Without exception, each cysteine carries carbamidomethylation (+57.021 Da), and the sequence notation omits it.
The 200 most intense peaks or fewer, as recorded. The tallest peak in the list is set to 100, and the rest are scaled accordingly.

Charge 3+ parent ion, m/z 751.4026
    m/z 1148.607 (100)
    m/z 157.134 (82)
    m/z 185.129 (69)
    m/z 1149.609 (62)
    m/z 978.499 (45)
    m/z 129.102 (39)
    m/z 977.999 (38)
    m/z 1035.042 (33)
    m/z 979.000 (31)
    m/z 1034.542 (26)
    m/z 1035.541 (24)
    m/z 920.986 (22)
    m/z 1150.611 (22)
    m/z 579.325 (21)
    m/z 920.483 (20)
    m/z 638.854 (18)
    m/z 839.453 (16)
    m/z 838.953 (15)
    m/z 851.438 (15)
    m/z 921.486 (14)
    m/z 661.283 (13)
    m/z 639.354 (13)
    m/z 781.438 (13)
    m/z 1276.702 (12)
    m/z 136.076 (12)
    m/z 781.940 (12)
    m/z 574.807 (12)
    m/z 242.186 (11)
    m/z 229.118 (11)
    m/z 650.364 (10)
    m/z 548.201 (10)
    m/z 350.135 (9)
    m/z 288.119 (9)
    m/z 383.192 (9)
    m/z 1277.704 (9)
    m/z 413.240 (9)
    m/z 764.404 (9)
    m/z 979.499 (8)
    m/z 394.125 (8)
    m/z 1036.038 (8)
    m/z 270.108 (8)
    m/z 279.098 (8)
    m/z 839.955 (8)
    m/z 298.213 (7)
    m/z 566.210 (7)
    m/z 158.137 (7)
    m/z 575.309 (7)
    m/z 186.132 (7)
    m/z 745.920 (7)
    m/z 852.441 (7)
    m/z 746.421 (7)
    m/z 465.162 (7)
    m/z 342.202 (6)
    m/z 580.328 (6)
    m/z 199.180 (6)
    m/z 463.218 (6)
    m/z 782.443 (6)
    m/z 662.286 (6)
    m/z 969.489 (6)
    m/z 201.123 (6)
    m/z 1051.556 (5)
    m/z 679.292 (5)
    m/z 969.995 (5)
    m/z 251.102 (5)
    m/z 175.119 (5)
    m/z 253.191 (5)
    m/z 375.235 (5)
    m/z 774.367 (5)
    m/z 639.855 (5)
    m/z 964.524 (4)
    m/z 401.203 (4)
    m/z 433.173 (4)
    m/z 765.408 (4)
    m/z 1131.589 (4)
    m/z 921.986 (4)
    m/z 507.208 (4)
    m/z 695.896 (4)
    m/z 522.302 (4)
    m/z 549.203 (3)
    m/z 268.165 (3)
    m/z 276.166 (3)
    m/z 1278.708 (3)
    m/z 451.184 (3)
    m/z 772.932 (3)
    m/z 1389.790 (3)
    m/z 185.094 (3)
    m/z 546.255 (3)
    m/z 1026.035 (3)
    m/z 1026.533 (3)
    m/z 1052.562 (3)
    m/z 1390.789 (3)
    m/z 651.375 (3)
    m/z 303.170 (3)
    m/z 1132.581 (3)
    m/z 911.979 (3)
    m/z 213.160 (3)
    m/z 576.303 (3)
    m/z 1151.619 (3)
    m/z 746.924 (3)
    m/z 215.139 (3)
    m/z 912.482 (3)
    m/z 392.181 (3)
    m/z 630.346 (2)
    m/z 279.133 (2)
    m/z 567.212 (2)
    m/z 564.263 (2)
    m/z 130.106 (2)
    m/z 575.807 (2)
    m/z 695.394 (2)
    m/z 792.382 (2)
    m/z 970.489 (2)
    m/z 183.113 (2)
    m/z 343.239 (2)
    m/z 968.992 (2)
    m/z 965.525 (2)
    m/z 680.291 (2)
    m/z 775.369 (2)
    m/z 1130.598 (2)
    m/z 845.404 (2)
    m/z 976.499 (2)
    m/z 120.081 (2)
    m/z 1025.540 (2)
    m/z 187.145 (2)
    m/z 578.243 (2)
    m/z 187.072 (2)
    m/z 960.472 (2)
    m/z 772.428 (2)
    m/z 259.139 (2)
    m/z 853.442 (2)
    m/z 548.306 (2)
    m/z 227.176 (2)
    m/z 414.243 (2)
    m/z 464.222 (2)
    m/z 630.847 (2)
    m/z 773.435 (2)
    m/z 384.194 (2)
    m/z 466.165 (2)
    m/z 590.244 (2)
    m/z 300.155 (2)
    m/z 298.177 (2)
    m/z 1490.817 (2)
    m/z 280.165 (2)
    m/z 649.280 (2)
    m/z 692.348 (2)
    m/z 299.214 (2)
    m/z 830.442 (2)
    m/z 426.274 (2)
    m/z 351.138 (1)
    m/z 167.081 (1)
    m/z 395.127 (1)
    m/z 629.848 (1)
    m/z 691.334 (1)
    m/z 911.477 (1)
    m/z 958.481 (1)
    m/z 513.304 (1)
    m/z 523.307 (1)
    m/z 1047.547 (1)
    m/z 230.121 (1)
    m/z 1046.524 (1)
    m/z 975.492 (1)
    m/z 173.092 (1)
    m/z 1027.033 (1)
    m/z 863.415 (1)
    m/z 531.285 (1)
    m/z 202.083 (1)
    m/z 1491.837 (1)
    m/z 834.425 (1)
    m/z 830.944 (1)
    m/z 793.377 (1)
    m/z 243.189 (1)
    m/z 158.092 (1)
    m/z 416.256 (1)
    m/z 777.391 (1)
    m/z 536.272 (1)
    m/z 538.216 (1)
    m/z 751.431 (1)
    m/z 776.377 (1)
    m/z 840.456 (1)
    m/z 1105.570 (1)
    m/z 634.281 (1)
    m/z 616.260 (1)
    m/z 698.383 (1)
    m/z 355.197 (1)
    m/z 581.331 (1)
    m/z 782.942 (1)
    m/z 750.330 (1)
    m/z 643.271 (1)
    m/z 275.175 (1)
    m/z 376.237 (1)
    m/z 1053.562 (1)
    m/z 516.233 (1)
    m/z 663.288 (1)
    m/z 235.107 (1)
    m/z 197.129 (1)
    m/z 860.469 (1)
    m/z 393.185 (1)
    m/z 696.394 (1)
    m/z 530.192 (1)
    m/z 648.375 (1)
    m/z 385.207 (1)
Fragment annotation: 120.081 -> imm. F, 136.076 -> imm. Y, 157.134 -> a2, 158.092 -> y1-NH3, 158.137 -> a2 13C, 167.081 -> int. PS-H2O, 173.092 -> int. AT, 175.119 -> y1, 183.113 -> int. SL-H2O, 185.094 -> int. PS, 185.129 -> b2, 186.132 -> b2 13C, 187.072 -> int. DA, 187.145 -> int. TL-CO, 197.129 -> int. TL-H2O, 199.180 -> int. LI-CO, 201.123 -> int. SL, 202.083 -> int. SN, 215.139 -> int. TL, 227.176 -> int. LI, 229.118 -> int. ID, 230.121 -> int. ID 13C, 242.186 -> int. LK, 243.189 -> int. LK 13C, 251.102 -> int. DY-CO, 259.139 -> y2-NH3, 270.108 -> int. DAT-H2O, 276.166 -> y2, 279.098 -> int. DY, 280.165 -> int. PSL-H2O, 288.119 -> int. DAT, 298.177 -> int. PSL, 298.213 -> b3, 299.214 -> b3 13C, 342.202 -> int. LID, 350.135 -> int. YDA, 351.138 -> int. YDA 13C, 375.235 -> y3, 376.237 -> y3 13C, 385.207 -> int. PSLS, 392.181 -> int. IDY, 393.185 -> int. IDY 13C, 394.125 -> int. DYD, 395.127 -> int. DYD 13C, 401.203 -> int. DATL, 413.240 -> b4, 414.243 -> b4 13C, 426.274 -> int. LKPS, 451.184 -> int. YDAT, 465.162 -> int. DYDA, 466.165 -> int. DYDA 13C, 507.208 -> int. IDYD, 522.302 -> y4, 523.307 -> y4 13C, 548.306 -> a5, 574.807 -> y11^2, 575.309 -> y11^2 13C, 575.807 -> y11^2 13C2, 576.303 -> b5, 579.325 -> y5, 580.328 -> y5 13C, 581.331 -> y5 13C2, 629.848 -> y12-H2O^2, 630.346 -> y12-NH3^2, 630.847 -> y12-NH3^2 13C, 638.854 -> y12^2, 639.354 -> y12^2 13C, 639.855 -> y12^2 13C2, 650.364 -> y6, 691.334 -> b6, 695.394 -> y13^2, 695.896 -> y13^2 13C, 696.394 -> y13^2 13C2, 745.920 -> y14^2, 746.421 -> y14^2 13C, 746.924 -> y14^2 13C2, 764.404 -> y7, 765.408 -> y7 13C, 772.428 -> y15-H2O^2, 772.932 -> y15-NH3^2, 773.435 -> y15-NH3^2 13C, 781.438 -> y15^2, 781.940 -> y15^2 13C, 782.443 -> y15^2 13C2, 782.942 -> y15^2 13C3, 830.442 -> y16-NH3^2, 830.944 -> y16-NH3^2 13C, 838.953 -> y16^2, 839.453 -> y16^2 13C, 839.955 -> y16^2 13C2, 840.456 -> y16^2 13C3, 845.404 -> b8-H2O, 851.438 -> y8, 852.441 -> y8 13C, 853.442 -> y8 13C2, 863.415 -> b8, 911.477 -> y17-H2O^2, 911.979 -> y17-NH3^2, 912.482 -> y17-NH3^2 13C, 920.483 -> y17^2, 920.986 -> y17^2 13C, 921.486 -> y17^2 13C2, 921.986 -> y17^2 13C3, 958.481 -> b9-H2O, 964.524 -> y9, 965.525 -> y9 13C, 968.992 -> y18-H2O^2, 969.489 -> y18-NH3^2, 969.995 -> y18-NH3^2 13C, 970.489 -> y18-NH3^2 13C2, 976.499 -> b9, 977.999 -> y18^2, 978.499 -> y18^2 13C, 979.000 -> y18^2 13C2, 979.499 -> y18^2 13C3, 1025.540 -> y19-H2O^2, 1026.035 -> y19-NH3^2, 1026.533 -> y19-NH3^2 13C, 1027.033 -> y19-NH3^2 13C2, 1034.542 -> y19^2, 1035.042 -> y19^2 13C, 1035.541 -> y19^2 13C2, 1036.038 -> y19^2 13C3, 1051.556 -> y10, 1052.562 -> y10 13C, 1053.562 -> y10 13C2, 1130.598 -> y11-H2O, 1131.589 -> y11-NH3, 1148.607 -> y11, 1149.609 -> y11 13C, 1150.611 -> y11 13C2, 1151.619 -> y11 13C3, 1276.702 -> y12, 1277.704 -> y12 13C, 1278.708 -> y12 13C2, 1389.790 -> y13, 1390.789 -> y13 13C
Proposed sequence: ALIDYDATLKPSLSNAGFVTR, 99%
Modified residues: none
Formula: C101H162N26O32
Theoretical neutral mass: 2251.1848 Da
Error: +0.5 ppm
Intensity explained: 86%
Backbone bonds with an ion: 19 of 20
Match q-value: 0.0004
Protein's organism: Burkholderia thailandensis
Neutral mass: 2251.186 Da

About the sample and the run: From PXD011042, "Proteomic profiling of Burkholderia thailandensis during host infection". The study covers Homo sapiens and Burkholderia thailandensis. Proteolysis was carried out with trypsin. Recorded on Q Exactive.